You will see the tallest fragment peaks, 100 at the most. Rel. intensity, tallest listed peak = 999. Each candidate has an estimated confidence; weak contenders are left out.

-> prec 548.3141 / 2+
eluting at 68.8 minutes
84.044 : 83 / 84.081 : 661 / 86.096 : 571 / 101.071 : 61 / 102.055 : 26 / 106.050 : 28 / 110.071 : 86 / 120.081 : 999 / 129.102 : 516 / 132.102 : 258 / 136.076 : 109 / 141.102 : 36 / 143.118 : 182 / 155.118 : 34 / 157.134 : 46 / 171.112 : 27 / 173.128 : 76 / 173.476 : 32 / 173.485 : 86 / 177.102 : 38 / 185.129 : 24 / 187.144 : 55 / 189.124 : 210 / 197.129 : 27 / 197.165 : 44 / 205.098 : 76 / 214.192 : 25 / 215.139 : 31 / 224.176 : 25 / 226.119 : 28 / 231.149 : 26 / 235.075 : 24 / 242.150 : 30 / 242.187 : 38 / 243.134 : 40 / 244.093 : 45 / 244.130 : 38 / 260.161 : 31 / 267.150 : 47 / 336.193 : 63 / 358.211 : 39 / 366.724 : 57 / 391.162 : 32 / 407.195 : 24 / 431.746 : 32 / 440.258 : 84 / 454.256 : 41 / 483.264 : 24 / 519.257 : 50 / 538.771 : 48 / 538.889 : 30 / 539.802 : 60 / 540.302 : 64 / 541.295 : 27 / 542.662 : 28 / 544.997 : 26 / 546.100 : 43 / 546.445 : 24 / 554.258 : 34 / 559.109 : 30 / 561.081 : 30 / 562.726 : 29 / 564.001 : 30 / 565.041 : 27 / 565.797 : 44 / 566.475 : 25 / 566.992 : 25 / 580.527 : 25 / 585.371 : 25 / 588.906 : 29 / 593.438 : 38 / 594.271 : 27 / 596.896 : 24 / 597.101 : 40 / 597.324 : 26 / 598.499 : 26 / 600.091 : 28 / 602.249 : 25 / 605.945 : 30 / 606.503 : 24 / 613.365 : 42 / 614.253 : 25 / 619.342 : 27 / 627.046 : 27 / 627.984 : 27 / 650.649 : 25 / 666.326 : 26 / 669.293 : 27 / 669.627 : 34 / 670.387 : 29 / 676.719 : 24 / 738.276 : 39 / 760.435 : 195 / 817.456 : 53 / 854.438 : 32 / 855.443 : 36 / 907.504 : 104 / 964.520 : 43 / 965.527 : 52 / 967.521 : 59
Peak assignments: 84.08 K-NH3 immonium; 86.10 L/I immonium; 120.08 F immonium; 132.10 y1+; 171.11 y2-H2O+; 189.12 y2+; 214.19 a2+; 224.18 b2-H2O+; 242.19 b2+; 244.09 internal DGA; 336.19 y3+; 391.16 internal DGAF; 454.26 b8++; 483.26 y4+; 539.80 precursor-NH3++; 540.30 precursor-NH3++ 13C; 585.37 a6+; 613.37 b6+; 760.44 b7+; 854.44 y8+; 907.50 b8+; 964.52 b9+; 965.53 b9+ 13C; 967.52 y9+
Best candidate: KLKDGAFFGL
How sure: very high, 99%
Runners-up: n/a
Elemental formula: C53H82N12O13
Bonds covered: 6 of 9
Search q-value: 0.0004
Protein match: Leucine-rich repeats and immunoglobulin-like domains protein 2 (LRIG2, O94898)
Residues: 253-262
Taxon: Homo sapiens
Precursor neutral mass: 1094.614 Da
Residues the ladder does not order: K3-A6

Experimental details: The sample material stems from Homo sapiens. Experimental condition: run type: fraction series; strain: SK-N-MC expressing HLA-A*02:01; material: cells; health: Ewing sarcoma; treatment: interferon gamma; dose: 100 IU/mL; time: 24 h; extract: HLA class I peptides (bb7.2 immunoprecipitation); fraction: 10. Proteolytic digestion was not part of the sample preparation. Fragment spectra were generated by HCD and measured on Orbitrap Fusion.